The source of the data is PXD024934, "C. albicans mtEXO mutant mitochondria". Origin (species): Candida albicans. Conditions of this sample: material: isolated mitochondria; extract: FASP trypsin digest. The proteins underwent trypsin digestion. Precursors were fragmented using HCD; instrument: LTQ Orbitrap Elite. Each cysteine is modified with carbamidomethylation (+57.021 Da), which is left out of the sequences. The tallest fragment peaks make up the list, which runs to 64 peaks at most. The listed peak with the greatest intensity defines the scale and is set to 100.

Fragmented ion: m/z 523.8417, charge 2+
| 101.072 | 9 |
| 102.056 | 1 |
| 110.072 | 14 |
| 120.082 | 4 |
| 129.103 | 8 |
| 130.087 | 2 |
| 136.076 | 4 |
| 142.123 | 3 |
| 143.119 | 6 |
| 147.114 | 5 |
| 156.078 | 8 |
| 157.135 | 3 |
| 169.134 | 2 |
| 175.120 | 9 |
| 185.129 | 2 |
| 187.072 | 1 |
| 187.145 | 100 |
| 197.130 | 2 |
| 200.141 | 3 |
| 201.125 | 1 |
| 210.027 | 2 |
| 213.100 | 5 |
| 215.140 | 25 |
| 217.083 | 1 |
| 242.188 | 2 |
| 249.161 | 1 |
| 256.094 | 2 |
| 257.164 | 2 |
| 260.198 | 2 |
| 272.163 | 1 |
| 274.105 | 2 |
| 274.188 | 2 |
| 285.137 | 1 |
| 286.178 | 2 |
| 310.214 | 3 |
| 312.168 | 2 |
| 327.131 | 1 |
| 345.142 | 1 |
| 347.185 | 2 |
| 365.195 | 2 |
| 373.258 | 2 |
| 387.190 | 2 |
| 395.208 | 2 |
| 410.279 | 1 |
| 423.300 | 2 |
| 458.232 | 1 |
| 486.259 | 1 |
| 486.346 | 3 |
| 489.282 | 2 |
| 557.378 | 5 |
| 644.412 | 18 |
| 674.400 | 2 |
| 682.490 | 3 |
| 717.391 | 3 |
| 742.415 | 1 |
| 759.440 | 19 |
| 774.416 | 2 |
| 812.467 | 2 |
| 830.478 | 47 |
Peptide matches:
1) NIHPVIIIK (very likely)
Error: +3.9 ppm
Matched intensity: 13%
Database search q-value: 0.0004
Source protein: T-complex protein 1 subunit gamma (CCT3, Q5AK16)
Residues: 116-124
Taxon: Candida albicans
Precursor neutral mass: 1045.669 Da
Matched peaks:
110.072  Imm-H
129.103  y1-H2O
147.114  y1
200.141  a2
682.490  y6
130.087  y1-NH3
242.188  y2-H2O
365.195  b3
674.400  b6
260.198  y2
347.185  b3-H2O
410.279  y7^2+
Probable second peptide in the scan: TLANSALVVR, charge 2, m/z 522.32; its peaks: y1 175.120, b2 215.140, y2 274.188, b3 286.178, y3 373.258, y4 486.346, y5 557.378, y6 644.412